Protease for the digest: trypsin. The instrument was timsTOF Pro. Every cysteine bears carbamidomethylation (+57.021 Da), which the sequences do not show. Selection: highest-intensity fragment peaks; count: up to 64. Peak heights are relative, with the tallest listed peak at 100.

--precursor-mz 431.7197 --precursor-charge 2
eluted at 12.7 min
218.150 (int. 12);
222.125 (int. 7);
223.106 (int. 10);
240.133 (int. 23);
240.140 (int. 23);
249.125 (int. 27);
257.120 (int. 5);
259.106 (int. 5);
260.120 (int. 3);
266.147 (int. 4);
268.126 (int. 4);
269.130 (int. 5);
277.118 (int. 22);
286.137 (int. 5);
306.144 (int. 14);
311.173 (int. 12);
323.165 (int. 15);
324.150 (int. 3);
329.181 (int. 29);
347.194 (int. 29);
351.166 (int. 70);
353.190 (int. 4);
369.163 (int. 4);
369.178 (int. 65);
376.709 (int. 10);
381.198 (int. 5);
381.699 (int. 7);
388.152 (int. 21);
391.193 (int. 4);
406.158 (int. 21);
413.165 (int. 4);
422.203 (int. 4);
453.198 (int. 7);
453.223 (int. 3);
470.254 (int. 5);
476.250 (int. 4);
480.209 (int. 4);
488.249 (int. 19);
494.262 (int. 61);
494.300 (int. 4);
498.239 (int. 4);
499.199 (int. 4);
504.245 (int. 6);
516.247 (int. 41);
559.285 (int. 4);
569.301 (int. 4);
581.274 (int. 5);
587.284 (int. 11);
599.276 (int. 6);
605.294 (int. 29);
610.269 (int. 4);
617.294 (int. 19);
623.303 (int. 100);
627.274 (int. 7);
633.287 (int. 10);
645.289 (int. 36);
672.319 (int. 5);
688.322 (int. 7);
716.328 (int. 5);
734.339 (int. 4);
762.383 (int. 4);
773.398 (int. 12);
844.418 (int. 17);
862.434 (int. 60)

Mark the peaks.
218.150 y2; 222.125 b2-18; 223.106 b2-17; 240.133 b2; 249.125 internal-EF-28; 259.106 internal-EF-18; 277.118 internal-EF; 329.181 y3-18; 347.194 y3; 351.166 b3-18; 369.178 b3; 476.250 y4-18; 488.249 a4; 494.262 y4; 498.239 b4-18; 516.247 b4; 605.294 y5-18; 617.294 a5; 623.303 y5; 627.274 b5-18; 645.289 b5; 716.328 b6; 862.434 precursor

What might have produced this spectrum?
(-17.03)-QKEFEAK
Confidence in the match: 99%

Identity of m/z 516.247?
m/z: 516.247 | Ion: b4 | Description: the first 4 residues (QKEF), charge 1+

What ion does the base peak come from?
The ion y5 gives the peak at m/z 623.303; it corresponds to the last 5 residues (EFEAK), charge 1+.

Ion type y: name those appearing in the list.
y2, y3, y4 and y5.

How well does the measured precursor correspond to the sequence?
With a calculated m/z of 431.7189, the error comes to +1.9 ppm.